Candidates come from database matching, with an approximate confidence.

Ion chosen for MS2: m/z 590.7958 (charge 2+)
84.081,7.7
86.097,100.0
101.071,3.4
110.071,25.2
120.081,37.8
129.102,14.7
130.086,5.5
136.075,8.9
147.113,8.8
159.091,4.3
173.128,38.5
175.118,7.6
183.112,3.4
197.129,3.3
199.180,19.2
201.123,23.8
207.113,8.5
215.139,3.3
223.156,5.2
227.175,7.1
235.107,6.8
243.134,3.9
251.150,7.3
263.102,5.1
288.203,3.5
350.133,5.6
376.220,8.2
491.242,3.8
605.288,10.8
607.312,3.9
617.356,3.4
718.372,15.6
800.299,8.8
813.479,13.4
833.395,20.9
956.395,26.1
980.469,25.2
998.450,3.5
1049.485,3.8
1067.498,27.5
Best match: ISFDLNDTQK
Conf.: 99%
Modified residues: none | Elemental formula: C51H81N13O19 | Theoretical neutral mass: 1179.5772 Da | Precursor error: -0.1 ppm | Intensity explained: 71% | Neutral mass: 1179.577 Da | Order not shown by the fragments: T8-Q9
Interpreted peaks: 84.081 [imm(K-NH3)] | 86.097 [imm(L/I)] | 101.071 [imm(Q)] | 120.081 [imm(F)] | 129.102 [y1-H2O] | 130.086 [y1-NH3] | 147.113 [y1] | 173.128 [a2] | 183.112 [b2-H2O] | 201.123 [b2] | 207.113 [int. SF-CO] | 235.107 [int. SF] | 263.102 [int. FD] | 350.133 [int. SFD] | 376.220 [y3] | 491.242 [y4] | 605.288 [y5] | 718.372 [y6] | 833.395 [y7] | 980.469 [y8] | 1049.485 [y9-H2O] | 1067.498 [y9]

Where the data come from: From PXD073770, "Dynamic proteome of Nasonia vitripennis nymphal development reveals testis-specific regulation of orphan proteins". Organism of origin: Nasonia vitripennis. Protease: trypsin. Instrument of acquisition: Q Exactive HF.